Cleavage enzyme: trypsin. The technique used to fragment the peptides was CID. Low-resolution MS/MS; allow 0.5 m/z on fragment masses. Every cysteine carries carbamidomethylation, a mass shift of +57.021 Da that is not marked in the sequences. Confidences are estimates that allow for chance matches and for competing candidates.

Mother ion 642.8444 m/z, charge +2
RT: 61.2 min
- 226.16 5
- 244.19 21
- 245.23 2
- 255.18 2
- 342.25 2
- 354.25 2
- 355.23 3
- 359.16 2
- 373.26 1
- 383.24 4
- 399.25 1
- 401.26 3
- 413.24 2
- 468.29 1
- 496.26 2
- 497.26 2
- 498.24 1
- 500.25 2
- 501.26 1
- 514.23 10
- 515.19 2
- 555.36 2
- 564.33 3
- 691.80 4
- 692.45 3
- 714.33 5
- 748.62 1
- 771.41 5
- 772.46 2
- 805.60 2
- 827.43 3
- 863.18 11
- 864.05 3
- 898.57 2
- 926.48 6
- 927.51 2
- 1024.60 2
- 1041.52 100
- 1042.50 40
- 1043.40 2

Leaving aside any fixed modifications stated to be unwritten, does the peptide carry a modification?
No, nothing to report.

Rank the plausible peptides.
RIEDAELVDPK
Confidence: very strong

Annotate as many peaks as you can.
- y2-H2O, 226.16
- y2, 244.19
- y3, 359.16
- b3, 399.25
- b4-H2O, 496.26
- b4, 514.23
- b4 iso1, 515.19
- b6, 714.33
- y7, 771.41
- y7 iso1, 772.46
- b7, 827.43
- b8, 926.48
- b8 iso1, 927.51
- b9-NH3, 1024.60
- b9, 1041.52
- b9 iso1, 1042.50